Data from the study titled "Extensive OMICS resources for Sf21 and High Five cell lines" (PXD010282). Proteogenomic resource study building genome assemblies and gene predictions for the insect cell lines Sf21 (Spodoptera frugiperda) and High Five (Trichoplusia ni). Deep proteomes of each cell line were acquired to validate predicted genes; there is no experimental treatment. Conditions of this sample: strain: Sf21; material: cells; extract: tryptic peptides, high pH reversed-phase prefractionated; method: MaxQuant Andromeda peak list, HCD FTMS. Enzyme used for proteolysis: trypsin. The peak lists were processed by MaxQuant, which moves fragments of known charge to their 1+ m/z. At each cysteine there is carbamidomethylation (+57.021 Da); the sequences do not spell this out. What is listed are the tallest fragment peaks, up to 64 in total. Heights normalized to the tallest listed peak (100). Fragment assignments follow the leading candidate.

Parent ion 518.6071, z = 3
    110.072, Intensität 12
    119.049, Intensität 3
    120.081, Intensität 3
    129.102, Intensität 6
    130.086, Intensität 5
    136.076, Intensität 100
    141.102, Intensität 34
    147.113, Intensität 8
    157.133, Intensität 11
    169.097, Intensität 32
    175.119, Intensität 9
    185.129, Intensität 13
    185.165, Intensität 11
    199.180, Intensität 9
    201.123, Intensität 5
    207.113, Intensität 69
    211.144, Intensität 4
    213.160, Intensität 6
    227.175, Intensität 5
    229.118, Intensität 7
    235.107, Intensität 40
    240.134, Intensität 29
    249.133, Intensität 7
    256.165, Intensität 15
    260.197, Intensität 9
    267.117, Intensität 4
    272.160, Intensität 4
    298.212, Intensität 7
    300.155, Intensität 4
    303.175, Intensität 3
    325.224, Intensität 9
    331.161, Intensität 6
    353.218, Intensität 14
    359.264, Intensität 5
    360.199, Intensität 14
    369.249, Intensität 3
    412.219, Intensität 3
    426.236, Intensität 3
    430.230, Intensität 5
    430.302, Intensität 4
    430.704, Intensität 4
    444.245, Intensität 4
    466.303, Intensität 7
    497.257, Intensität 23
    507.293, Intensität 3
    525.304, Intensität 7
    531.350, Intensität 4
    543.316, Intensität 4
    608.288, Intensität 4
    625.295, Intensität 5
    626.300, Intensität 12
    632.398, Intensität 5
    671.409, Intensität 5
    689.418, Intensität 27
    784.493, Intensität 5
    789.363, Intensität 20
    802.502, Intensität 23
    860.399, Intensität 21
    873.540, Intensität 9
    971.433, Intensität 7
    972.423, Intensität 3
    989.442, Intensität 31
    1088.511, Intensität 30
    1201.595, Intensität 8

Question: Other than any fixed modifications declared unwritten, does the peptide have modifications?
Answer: No modification to report.

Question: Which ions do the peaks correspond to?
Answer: 175.119 y1 +R, 303.175 y2 +Q, 360.199 y3 +G, 497.257 y4 +H, 249.133 y4++, 626.300 y5 +E, 789.363 y6 +Y, 860.399 y7 +A, 430.704 y7++, 989.442 y8 +E, 1088.511 y9 +V, 1201.595 y10 +I, 169.097 b2 +PA, 240.134 b3 +A, 353.218 b4 +L, 466.303 b5 +I, 608.288 y5-H2O, 971.433 y8-H2O, 972.423 y8-NH3, 141.102 a2, 325.224 a4, 157.133 AL-CO internal, 185.129 AL internal, 185.165 IV-CO internal, 199.180 LI-CO internal, 201.123 VE-CO internal, 207.113 AY-CO internal, 213.160 IV internal, 227.175 LI internal, 229.118 VE internal, 235.107 AY internal, 256.165 AAL internal, 298.212 ALI internal, 300.155 VEA internal, 369.249 AALI internal, 110.072 H immonium, 136.076 Y immonium

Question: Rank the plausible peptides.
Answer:
1. PAALIVEAYEHGQR: very strong

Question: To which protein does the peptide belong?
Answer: Pyridoxal phosphate homeostasis protein (LOC118270756, A0A2H1WHM4, Spodoptera frugiperda), residues 46 to 59.

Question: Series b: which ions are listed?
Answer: b2, b3, b4 and b5.

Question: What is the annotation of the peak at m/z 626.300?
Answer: The peak at m/z 626.300 comes from y5, that is, the last 5 residues (EHGQR), charge 1+.

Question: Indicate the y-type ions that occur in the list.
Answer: y1, y2, y3, y4, y5, y6, y7, y8, y9 and y10.